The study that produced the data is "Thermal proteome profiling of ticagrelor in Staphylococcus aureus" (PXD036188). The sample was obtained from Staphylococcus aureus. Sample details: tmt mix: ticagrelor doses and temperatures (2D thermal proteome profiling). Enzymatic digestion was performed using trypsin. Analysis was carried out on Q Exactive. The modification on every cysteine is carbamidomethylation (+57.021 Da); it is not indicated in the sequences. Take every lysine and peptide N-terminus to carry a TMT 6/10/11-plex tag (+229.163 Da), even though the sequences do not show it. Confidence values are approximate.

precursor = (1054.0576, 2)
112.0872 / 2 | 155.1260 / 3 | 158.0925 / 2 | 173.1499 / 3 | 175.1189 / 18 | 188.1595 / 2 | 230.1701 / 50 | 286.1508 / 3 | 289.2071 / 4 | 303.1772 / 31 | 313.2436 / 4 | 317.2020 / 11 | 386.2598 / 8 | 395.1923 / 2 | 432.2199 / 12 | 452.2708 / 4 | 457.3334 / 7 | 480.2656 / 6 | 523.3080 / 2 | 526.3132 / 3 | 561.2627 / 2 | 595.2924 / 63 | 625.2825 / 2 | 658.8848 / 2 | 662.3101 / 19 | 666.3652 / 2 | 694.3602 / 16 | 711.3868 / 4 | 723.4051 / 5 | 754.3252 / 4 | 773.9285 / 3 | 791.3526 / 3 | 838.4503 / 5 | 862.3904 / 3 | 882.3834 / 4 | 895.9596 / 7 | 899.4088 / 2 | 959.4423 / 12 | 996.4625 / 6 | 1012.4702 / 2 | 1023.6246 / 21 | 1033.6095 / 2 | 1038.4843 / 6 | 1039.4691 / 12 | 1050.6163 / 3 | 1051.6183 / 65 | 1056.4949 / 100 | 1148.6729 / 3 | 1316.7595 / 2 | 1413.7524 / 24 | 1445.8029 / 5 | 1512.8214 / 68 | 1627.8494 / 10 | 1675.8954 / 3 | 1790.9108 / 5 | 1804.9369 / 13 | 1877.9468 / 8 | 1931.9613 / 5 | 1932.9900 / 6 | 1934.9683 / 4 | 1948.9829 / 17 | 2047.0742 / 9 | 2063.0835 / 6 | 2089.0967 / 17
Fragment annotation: 112.0872 (R-NH3 immonium); 158.0925 (y1-NH3); 175.1189 (y1); 230.1701 (whole tag); 286.1508 (y2-NH3); 289.2071 (a1); 303.1772 (y2); 317.2020 (b1); 395.1923 (internal PPAE); 432.2199 (y3); 452.2708 (a2); 457.3334 (internal VK); 480.2656 (b2); 561.2627 (y4); 595.2924 (b3); 625.2825 (internal PPAETE); 658.8848 (b8²⁺); 662.3101 (y5); 666.3652 (a4); 694.3602 (b4); 723.4051 (b9²⁺); 773.9285 (b10²⁺); 791.3526 (y6); 838.4503 (b11²⁺); 862.3904 (y7); 895.9596 (y13²⁺); 959.4423 (y8); 1023.6246 (a5); 1033.6095 (b5-H2O); 1038.4843 (y9-H2O); 1039.4691 (y9-NH3); 1051.6183 (b5); 1056.4949 (y9); 1148.6729 (b6); 1316.7595 (b8); 1413.7524 (y10); 1445.8029 (b9); 1512.8214 (y11); 1627.8494 (y12); 1675.8954 (b11); 1790.9108 (y13); 1804.9369 (b12); 1932.9900 (b13)
Sequence: SYDVKPPAETEEQR - 99%
Precursor error: +0.4 ppm
Share of listed intensity explained: 85%
Bond coverage: 13 of 13
Organism: Staphylococcus aureus
Measured neutral mass: 2106.101 Da
Order taken from the database: none